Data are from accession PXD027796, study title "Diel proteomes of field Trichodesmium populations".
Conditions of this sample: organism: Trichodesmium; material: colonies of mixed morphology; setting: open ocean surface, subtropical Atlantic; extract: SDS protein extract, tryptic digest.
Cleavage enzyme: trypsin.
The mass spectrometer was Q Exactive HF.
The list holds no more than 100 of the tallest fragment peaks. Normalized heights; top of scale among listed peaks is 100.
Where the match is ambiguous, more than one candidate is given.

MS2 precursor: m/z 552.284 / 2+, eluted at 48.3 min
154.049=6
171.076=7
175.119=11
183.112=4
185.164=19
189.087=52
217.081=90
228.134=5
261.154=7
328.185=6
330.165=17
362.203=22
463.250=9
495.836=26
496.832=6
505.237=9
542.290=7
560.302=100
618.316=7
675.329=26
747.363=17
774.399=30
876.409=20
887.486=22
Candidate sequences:
1. SEIVDPTTNK 99%
Modified residues: none
Bond coverage: 7 of 9
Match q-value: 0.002
Precursor neutral mass: 1102.553 Da
Peptide ends: one end was not made by the enzyme
Residues the ladder does not order: S1-E2, N9-K10
Annotated peaks: 189.09 a2, 217.08 b2, 261.15 y2, 328.19 internal IVD, 330.17 b3, 362.20 y3, 463.25 y4, 542.29 y5-18, 560.30 y5, 675.33 y6, 774.40 y7, 887.49 y8